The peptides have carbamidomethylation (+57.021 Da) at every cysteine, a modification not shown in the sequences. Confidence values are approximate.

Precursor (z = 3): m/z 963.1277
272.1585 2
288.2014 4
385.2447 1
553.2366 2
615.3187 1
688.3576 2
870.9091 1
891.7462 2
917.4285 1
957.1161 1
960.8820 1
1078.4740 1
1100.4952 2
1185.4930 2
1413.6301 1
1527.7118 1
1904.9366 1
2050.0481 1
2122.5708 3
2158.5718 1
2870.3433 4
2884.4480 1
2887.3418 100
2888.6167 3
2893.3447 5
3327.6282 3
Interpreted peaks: 288.2014 y2 +LR; 688.3576 y6; 917.4285 y8 +ND; 891.7462 y24³⁺; 272.1585 b3 +TLG; 385.2447 b4 +L; 870.9091 b16²⁺; 1100.4952 b20²⁺; 957.1161 precursor-H2O³⁺; 2887.3418 precursor
Proposed peptides: {"TLGLYGKDQQEAALVDMVNDGVEDLR with a potassium ion in place of a proton (+37.956 Da); the site is not settled": "40%"}
Precursor neutral mass: 2886.361 Da

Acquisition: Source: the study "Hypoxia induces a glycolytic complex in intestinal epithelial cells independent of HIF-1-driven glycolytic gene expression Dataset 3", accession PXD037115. The origin of the sample is Homo sapiens. Sample conditions: strain: Caco-2; material: cells. The sample was digested using trypsin. The measurements were made on Q Exactive. Where isotope peaks gave a fragment's charge, it was converted to its singly charged m/z.